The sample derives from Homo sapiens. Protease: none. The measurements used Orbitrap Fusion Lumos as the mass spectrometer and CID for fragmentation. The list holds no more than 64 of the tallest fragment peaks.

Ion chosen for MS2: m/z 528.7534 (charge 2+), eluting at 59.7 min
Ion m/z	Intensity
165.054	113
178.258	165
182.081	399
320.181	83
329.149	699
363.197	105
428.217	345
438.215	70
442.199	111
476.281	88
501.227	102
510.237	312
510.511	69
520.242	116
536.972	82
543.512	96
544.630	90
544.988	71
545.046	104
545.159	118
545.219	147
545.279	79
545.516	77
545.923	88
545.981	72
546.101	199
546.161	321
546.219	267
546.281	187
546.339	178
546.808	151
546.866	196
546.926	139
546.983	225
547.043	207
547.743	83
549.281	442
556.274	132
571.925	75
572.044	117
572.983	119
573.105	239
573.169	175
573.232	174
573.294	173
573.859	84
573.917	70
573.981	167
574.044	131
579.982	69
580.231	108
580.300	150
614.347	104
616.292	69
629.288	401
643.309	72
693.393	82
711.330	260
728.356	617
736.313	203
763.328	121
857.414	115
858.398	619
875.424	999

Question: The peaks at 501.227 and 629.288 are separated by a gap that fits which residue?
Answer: Here the gap is 128.061, a match for glutamine (Q) with its residue mass of 128.059.

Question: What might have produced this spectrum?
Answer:
1. ALDNSQVFY | 99%

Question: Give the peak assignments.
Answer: 875.42 b8, 329.15 y2, 858.40 b8-NH3, 728.36 b7, 629.29 b6, 182.08 y1, 428.22 y3, 711.33 b7-NH3, 556.27 y4, 520.24 precursor-NH3 2+, 857.41 b8-H2O, 501.23 b5, 643.31 y5

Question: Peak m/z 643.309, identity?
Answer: Ion y5 is the peak at m/z 643.309: the last 5 residues (SQVFY), charge 1+.

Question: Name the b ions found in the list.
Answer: b5, b6, b7 and b8.

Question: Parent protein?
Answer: Solute carrier organic anion transporter family member 2B1 (SLCO2B1, O94956), residues 528 to 536.